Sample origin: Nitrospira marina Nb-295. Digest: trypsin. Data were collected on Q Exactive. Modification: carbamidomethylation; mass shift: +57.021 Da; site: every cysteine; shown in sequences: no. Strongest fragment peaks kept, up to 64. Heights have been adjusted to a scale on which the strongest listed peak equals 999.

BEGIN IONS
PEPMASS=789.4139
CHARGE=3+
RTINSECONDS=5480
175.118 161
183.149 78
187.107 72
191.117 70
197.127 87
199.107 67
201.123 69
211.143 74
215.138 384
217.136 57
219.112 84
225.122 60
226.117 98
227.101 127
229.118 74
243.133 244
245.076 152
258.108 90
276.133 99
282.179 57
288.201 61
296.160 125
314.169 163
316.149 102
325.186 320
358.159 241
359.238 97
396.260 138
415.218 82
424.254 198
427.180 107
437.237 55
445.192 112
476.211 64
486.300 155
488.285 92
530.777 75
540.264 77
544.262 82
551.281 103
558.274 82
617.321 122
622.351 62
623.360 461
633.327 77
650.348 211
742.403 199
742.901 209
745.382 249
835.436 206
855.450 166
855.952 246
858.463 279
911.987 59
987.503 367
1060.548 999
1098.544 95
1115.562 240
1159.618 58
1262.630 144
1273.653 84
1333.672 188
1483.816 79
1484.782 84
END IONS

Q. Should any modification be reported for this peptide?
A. Modifications to report: none.

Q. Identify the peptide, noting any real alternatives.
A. ISLDELPDPINVPQPDHPTIR
Confidence in the match: 99%

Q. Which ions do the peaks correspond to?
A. 175.118 y1, 201.123 b2, 288.201 y2, 316.149 int. SLD, 325.186 int. PIN, 358.159 int. LDE, 424.254 int. PINV, 445.192 int. SLDE, 486.300 y4, 530.777 y9^2, 540.264 b5-H2O, 558.274 b5, 623.360 y5, 742.403 y13^2, 742.901 y13^2 13C, 835.436 y7, 1060.548 y9, 1159.618 y10, 1273.653 y11

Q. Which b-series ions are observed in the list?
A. b2 and b5.

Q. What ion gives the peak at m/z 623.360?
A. At m/z 623.360 the ion is y5, which denotes the last 5 residues (HPTIR), charge 1+.

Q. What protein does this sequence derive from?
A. Glutamate synthase subunit GltB (gltB, A0ABM8RF61, Nitrospira defluvii), residues 448 to 468.